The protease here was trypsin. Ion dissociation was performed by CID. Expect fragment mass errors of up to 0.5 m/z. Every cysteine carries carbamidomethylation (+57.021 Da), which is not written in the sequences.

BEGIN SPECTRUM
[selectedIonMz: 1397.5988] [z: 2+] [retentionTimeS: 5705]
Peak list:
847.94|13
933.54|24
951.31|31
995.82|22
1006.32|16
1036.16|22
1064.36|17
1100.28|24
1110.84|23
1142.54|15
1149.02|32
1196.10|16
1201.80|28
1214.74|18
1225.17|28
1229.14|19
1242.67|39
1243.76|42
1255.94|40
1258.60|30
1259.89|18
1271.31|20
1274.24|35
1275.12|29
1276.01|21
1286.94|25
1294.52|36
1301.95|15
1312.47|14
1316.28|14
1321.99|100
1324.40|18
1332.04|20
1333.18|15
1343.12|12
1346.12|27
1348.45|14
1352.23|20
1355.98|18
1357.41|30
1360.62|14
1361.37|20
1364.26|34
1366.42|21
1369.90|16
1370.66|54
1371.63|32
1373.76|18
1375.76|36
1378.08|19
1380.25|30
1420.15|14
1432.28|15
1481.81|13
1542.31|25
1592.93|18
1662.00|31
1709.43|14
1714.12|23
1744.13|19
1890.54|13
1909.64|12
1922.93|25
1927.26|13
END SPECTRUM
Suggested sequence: YFSLDDDDEEAAEMVLREEEFEL
Reliability: strong
Chemical formula: C121H176N26O48S; Error: -0.7 ppm; Share of listed intensity explained: 14%; Measured neutral mass: 2793.183 Da
Interpreted peaks: y7+ at 951.31; y8+ at 1064.36; y10+ at 1294.52; y14++ at 847.94; y19++ at 1142.54; y21++ at 1242.67; y22++ at 1316.28; b9+ at 1100.28; b10+ at 1229.14